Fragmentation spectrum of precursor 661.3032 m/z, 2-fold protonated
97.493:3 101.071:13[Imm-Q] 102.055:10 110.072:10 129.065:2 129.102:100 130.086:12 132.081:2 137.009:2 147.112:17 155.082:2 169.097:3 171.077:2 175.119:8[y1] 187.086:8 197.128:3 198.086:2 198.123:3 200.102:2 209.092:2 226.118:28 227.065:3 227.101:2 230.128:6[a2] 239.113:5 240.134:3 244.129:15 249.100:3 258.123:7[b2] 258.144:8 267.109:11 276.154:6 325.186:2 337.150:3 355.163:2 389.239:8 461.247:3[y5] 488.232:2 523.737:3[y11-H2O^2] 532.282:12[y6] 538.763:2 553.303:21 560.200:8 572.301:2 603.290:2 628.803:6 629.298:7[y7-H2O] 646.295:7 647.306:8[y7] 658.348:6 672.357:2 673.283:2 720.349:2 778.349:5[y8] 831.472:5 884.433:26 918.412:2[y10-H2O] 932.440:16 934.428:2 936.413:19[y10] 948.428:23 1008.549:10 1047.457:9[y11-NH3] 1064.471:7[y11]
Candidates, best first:
1. AWQGTMDAGAASR [very strong, 99%]
Calculated monoisotopic mass: 1320.5881 Da; Mass error: +2.8 ppm; Bond coverage: 7 of 12; Neutral mass: 1320.592 Da; Order not fixed by the main ion series: A1-W2, G4-T5, G9-S12

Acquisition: Species in the dataset: Macaca mulatta and Rattus norvegicus. Conditions of this sample: material: dorsolateral prefrontal cortex; time: 25.3 years of age; age group: aged; extract: heat-stable fraction, total lysate (unenriched). Digestion was done with trypsin. Tandem mass spectra were obtained on Q Exactive.